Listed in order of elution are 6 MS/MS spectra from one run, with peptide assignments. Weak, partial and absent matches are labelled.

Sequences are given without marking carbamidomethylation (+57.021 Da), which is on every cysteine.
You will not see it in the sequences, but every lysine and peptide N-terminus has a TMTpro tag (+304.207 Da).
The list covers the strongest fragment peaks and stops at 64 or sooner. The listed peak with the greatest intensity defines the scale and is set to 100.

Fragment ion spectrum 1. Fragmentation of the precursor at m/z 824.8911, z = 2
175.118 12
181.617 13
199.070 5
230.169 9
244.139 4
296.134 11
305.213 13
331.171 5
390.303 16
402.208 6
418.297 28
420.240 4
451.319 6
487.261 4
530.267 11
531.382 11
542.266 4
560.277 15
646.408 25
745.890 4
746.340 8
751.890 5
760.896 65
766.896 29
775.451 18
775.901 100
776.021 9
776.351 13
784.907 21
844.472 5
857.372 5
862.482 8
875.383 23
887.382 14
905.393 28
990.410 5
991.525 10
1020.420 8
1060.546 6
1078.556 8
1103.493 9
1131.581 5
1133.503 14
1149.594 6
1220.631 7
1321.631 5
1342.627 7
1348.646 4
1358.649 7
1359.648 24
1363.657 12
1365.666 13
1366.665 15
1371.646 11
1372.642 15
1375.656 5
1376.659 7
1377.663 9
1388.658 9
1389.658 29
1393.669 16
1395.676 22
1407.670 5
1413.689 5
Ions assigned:
y1: 175.118
y2-H3PO4: 244.139
tag ion: 305.213
y3-H3PO4: 331.171
a1: 390.303
y4-H3PO4: 402.208
b1: 418.297
b2: 531.382
y6-H3PO4: 560.277
b3: 646.408
b4: 775.451
precursor-H3PO4++: 775.901
y8-H3PO4: 776.351
b5-H2O: 844.472
b5: 862.482
y9-H3PO4: 905.393
b6: 991.525
y10-H3PO4: 1020.420
b7-H2O: 1060.546
b7: 1078.556
b8-H2O: 1131.581
y11-H3PO4: 1133.503
b8: 1149.594
b9: 1220.631
Best match: LLDESESAASS[Phospho]R (confidence 90%) or LLDESESAAS[Phospho]SR (confidence 10%)
Same sequence; the site is what is uncertain.
Observed mass: 1647.768 Da
Stretches of unproven order: S10-S11

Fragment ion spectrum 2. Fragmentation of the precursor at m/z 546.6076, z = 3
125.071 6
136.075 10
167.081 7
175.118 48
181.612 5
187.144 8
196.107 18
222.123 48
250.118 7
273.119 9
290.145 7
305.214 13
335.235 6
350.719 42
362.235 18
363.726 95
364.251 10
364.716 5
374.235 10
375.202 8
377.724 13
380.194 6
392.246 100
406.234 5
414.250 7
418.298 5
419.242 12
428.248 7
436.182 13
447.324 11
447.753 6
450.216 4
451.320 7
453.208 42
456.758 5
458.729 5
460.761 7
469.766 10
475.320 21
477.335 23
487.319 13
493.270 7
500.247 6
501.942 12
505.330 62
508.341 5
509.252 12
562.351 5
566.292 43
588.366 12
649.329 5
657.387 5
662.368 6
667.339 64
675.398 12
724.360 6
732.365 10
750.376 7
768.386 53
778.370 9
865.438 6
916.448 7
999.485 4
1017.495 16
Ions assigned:
imm. Y: 136.075
y1: 175.118
y2-NH3: 273.119
y2: 290.145
tag ion: 305.214
a1: 364.251
b1: 392.246
y3-NH3: 436.182
y3: 453.208
a2: 477.335
b2-H2O: 487.319
b2: 505.330
y4: 566.292
b3-H2O: 588.366
y5-H2O: 649.329
y5: 667.339
b4-H3PO4: 675.398
y6-H2O: 750.376
y6: 768.386
y7: 865.438
Best match: SITS[Phospho]PTTLYDR (confidence 80%) or SIT[Phospho]SPTTLYDR (confidence 20%)
Same sequence; the site is what is uncertain.
Observed mass: 1636.801 Da

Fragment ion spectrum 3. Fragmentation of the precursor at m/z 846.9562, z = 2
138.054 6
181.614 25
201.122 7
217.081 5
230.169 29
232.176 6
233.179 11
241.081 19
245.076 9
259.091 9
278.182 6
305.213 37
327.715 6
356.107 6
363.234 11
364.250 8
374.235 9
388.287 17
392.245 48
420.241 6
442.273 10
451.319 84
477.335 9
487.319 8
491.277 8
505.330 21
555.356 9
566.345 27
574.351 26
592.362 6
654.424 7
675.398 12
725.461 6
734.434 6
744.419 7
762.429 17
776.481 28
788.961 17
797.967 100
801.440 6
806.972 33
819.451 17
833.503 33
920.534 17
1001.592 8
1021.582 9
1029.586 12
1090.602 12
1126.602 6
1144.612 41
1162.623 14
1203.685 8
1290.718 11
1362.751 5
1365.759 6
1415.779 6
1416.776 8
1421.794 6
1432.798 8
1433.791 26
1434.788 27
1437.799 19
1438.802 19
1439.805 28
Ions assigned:
tag ion: 305.213
a1: 364.250
b1: 392.245
y1: 451.319
a2: 477.335
b2-H2O: 487.319
b2: 505.330
y2: 566.345
b3-H3PO4: 574.351
b4-H3PO4: 675.398
b5-H3PO4: 762.429
y4: 776.481
precursor-H3PO4++: 797.967
b6-H3PO4: 819.451
y5: 833.503
y6: 920.534
y7: 1021.582
b8-H3PO4: 1029.586
y8-H3PO4: 1090.602
b9-H3PO4: 1144.612
y9-H3PO4: 1203.685
Best match: SIS[Phospho]TSGPLDK (confidence 70%) or SIST[Phospho]SGPLDK (confidence 30%)
Same sequence; the site is what is uncertain.
Observed mass: 1691.898 Da

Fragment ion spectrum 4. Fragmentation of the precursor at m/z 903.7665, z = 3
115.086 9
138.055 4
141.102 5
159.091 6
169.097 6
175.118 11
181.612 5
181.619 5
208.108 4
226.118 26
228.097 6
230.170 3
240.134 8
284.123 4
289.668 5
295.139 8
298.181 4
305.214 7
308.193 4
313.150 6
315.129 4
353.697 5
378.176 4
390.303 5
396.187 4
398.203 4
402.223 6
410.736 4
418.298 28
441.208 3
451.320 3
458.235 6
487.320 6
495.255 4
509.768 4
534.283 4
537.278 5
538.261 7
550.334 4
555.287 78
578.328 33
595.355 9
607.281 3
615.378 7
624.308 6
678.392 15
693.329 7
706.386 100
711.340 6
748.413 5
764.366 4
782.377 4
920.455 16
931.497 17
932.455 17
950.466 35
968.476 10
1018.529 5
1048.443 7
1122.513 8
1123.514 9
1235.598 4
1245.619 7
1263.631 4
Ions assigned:
int(PA-CO): 141.102
int(PA): 169.097
y1: 175.118
int(QP): 226.118
int(PAA): 240.134
int(DPA): 284.123
int(PQS-H2O): 295.139
tag ion: 305.214
int(PQS): 313.150
a1: 390.303
b1: 418.298
y4-NH3: 441.208
y4: 458.235
y5-H2O: 537.278
y5-NH3: 538.261
a2: 550.334
y5: 555.287
b2: 578.328
y6-H3PO4: 624.308
a3: 678.392
b3: 706.386
y7-H3PO4: 711.340
y8-H3PO4: 782.377
b5: 931.497
y10-H3PO4: 950.466
b6: 1018.529
y10: 1048.443
y12-H3PO4: 1122.513
y12-H3PO4 isotope: 1123.514
y13-H3PO4: 1235.598
b9-H2O: 1245.619
b9: 1263.631
Best match: LCQPQSTGSLLGDPAASS[Phospho]PPGER (confidence 95%)
Observed mass: 2708.278 Da
Stretches of unproven order: P4-Q5, T7-S9, L10-D13, P14-S18, P20-E22

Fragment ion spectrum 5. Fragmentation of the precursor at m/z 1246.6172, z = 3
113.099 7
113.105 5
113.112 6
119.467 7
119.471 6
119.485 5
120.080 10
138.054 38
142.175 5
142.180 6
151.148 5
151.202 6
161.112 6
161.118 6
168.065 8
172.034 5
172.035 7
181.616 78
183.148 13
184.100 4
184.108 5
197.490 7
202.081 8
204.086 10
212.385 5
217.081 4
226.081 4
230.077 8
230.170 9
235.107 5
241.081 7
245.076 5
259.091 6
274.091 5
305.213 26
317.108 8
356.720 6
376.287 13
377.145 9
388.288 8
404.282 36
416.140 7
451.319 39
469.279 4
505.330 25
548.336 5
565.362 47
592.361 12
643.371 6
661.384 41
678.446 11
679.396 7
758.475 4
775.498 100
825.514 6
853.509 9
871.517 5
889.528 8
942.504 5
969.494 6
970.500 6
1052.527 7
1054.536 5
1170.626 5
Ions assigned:
imm. F: 120.080
int(SN): 202.081
int(SE): 217.081
int(ND): 230.077
int(EE-H2O): 241.081
int(DE): 245.076
int(EE): 259.091
tag ion: 305.213
int(SND): 317.108
a1: 376.287
int(NDF): 377.145
b1: 404.282
int(DENG): 416.140
y1: 451.319
b2: 505.330
y2-NH3: 548.336
y2: 565.362
b3: 592.361
b4-H3PO4: 661.384
y3: 678.446
y4-NH3: 758.475
y4: 775.498
b6-H3PO4: 871.517
b6: 969.494
b6 isotope: 970.500
b7-H2O: 1052.527
Best match: VTSS[Phospho]PITSEEESNLSNDFIDENGLPINK (confidence 75%) or VTSSPIT[Phospho]SEEESNLSNDFIDENGLPINK (confidence 5%) or VTSSPITS[Phospho]EEESNLSNDFIDENGLPINK (confidence 5%) or something else (confidence 15%)
Same sequence; the site is what is uncertain.
Observed mass: 3736.830 Da

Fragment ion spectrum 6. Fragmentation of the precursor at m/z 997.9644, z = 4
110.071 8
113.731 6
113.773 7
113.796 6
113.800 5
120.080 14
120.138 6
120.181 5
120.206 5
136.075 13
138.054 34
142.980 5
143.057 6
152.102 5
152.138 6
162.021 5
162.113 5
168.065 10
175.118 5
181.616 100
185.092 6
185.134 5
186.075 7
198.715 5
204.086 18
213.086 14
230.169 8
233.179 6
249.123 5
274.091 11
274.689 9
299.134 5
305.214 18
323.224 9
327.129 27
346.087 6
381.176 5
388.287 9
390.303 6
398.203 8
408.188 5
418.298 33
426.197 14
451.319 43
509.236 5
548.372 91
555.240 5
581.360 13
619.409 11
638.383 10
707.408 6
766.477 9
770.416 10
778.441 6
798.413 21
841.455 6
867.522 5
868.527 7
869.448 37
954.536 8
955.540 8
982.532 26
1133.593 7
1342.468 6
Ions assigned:
imm. F: 120.080
imm. Y: 136.075
int(PD-CO): 185.092
int(PD): 213.086
int(TF): 249.123
y2++: 274.689
tag ion: 305.214
int(PDN): 327.129
int(DDD): 346.087
a1: 390.303
b1: 418.298
int(PDNV): 426.197
y1: 451.319
y2: 548.372
b2: 581.360
y3: 619.409
b3: 638.383
y4: 766.477
a4: 770.416
b4: 798.413
a5: 841.455
y5: 867.522
b5: 869.448
a6: 954.536
a6 isotope: 955.540
b6: 982.532
Best match: IYGCALPPGS[Phospho]SEGSEGEDDDYLPDNVTFAPK (confidence 30%) or IYGCALPPGSS[Phospho]EGSEGEDDDYLPDNVTFAPK (confidence 25%) or IYGCALPPGSSEGS[Phospho]EGEDDDYLPDNVTFAPK (confidence 25%) or IYGCALPPGSSEGSEGEDDDY[Phospho]LPDNVTFAPK (confidence 10%)
Same sequence; the site is what is uncertain.
Observed mass: 3987.828 Da

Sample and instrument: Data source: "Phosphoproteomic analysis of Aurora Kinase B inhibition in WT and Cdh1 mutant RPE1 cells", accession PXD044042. The sample comes from Homo sapiens. Experimental condition: strain: RPE1; material: cells; tmt mix: wild type and Cdh1 mutant, barasertib and untreated. Enzyme used for proteolysis: trypsin. The peptide ions were fragmented by HCD; the mass spectrometer was Orbitrap Eclipse.